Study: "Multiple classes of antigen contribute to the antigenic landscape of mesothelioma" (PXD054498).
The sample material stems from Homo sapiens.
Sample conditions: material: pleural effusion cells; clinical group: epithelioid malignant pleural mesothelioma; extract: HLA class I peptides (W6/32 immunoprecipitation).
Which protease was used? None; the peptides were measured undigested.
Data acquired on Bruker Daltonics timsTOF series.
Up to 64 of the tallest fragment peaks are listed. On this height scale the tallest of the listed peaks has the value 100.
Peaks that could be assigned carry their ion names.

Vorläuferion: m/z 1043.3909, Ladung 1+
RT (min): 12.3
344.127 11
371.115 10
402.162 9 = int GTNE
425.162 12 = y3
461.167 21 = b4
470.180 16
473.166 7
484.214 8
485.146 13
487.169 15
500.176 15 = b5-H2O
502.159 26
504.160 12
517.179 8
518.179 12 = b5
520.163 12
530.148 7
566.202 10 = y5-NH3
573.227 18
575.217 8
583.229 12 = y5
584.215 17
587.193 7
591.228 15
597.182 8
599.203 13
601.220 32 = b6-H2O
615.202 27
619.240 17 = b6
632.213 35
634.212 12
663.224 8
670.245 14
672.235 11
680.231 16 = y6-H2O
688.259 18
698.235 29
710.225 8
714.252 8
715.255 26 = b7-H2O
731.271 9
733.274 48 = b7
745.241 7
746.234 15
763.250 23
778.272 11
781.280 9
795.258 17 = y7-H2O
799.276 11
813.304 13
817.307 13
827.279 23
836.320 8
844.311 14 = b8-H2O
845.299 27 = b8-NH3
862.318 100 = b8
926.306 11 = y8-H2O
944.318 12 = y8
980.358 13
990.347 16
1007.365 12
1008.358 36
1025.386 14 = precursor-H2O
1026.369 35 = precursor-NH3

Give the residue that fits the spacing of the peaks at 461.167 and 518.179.
A difference of 57.012 is observed; it matches glycine (G), residue mass 57.021.

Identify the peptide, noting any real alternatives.
VMDDGTNEY (confidence 99%)

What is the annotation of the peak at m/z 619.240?
m/z 619.240 = b6; the first 6 residues (VMDDGT), charge 1+.

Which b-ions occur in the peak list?
b4, b5, b6, b7 and b8.

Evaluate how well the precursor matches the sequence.
The theoretical m/z is 1043.3986, which gives an error of -7.4 ppm.